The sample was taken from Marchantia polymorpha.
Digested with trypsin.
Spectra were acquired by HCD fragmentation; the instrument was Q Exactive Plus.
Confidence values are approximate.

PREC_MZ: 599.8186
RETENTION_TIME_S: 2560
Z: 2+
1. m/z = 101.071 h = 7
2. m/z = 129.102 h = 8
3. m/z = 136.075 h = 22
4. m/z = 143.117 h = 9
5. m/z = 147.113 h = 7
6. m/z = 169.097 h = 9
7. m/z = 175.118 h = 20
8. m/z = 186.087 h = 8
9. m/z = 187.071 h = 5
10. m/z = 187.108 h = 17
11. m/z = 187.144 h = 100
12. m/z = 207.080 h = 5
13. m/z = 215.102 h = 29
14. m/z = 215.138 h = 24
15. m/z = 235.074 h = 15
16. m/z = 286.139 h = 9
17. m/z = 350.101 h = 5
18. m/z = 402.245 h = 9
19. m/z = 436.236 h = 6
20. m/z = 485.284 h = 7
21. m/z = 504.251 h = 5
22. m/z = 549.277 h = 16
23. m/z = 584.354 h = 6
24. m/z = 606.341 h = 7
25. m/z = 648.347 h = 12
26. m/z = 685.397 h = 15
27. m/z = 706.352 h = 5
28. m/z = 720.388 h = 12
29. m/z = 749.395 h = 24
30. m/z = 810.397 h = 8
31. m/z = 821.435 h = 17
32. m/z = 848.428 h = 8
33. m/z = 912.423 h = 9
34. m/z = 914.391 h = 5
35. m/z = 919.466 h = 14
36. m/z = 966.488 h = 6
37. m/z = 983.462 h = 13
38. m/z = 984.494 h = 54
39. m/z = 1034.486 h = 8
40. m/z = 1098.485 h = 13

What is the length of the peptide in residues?
Its length is 11 residues.

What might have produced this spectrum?
TIYTNGLTSTK - 99%

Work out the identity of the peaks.
- 129.102: y1-H2O
- 136.075: Y immonium
- 147.113: y1
- 187.144: a2
- 215.138: b2
- 436.236: y4
- 606.341: y6
- 720.388: y7
- 821.435: y8
- 966.488: y9-H2O
- 984.494: y9